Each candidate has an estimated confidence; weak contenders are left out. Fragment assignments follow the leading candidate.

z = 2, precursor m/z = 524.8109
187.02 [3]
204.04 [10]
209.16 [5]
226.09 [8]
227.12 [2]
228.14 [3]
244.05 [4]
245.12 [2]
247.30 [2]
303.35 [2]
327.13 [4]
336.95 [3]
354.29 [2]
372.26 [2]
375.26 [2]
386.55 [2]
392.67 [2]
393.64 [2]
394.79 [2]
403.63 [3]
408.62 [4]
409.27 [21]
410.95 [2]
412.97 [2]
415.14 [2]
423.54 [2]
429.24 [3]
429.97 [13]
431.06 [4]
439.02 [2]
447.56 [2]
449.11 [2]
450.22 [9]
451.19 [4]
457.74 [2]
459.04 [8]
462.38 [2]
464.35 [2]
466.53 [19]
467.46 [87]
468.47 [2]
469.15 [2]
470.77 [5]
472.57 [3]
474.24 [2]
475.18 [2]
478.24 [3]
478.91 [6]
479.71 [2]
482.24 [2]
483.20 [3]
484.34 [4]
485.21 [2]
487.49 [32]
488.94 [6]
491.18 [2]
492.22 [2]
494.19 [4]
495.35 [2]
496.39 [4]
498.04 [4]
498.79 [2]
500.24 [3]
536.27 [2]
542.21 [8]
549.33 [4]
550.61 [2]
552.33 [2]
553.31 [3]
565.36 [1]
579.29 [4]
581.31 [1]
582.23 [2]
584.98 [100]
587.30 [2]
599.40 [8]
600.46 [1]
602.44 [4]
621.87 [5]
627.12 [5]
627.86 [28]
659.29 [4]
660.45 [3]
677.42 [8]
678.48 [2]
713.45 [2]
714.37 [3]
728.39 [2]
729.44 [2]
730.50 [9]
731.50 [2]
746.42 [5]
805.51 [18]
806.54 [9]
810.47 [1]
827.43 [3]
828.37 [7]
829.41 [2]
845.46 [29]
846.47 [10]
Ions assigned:
- y2 +KG, 204.04
- y4 +FV, 450.22
- y5 +V, 549.33
- y6 +Q, 677.42
- y7 +K, 805.51
- y8^2+ +K, 467.46
- b2 +DK, 244.05
- b3 +K, 372.26
- b4 +Q, 500.24
- b5 +V, 599.40
- b6 +F, 746.42
- b7 +V, 845.46
- b8^2+ +K, 487.49
- b2-18, 226.09
- b4-18, 482.24
- b4-17, 483.20
- b6-18, 728.39
- b7-18, 827.43
- y4 M+1, 451.19
- b5 M+1, 600.46
- y6 M+1, 678.48
- y7 M+1, 806.54
- b7 M+1, 846.47
Plausible peptides:
- DKKQVFVKG (99%)
Mods: none
Theoretical neutral mass: 1047.6077 Da
Error: -0.4 ppm
Share of listed intensity explained: 40%
Bond coverage: 8 of 8
From protein: Sterol 24-C-methyltransferase erg6 (erg6, O14321)
Protein's organism: Schizosaccharomyces pombe
Measured neutral mass: 1047.607 Da

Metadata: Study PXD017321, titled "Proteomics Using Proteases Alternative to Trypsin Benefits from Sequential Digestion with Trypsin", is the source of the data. Organism of origin: Schizosaccharomyces pombe OY26. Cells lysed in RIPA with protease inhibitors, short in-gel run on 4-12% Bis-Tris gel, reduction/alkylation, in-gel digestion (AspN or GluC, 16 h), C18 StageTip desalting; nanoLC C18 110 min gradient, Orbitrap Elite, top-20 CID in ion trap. Sample conditions: strain: oy26; material: whole cell lysate; extract: in-gel digest with AspN. Proteins were proteolysed with Asp-N. Fragmentation was carried out by CID, with LTQ Orbitrap Elite as the instrument. Fragments were measured at unit resolution, so match them within 0.5 m/z.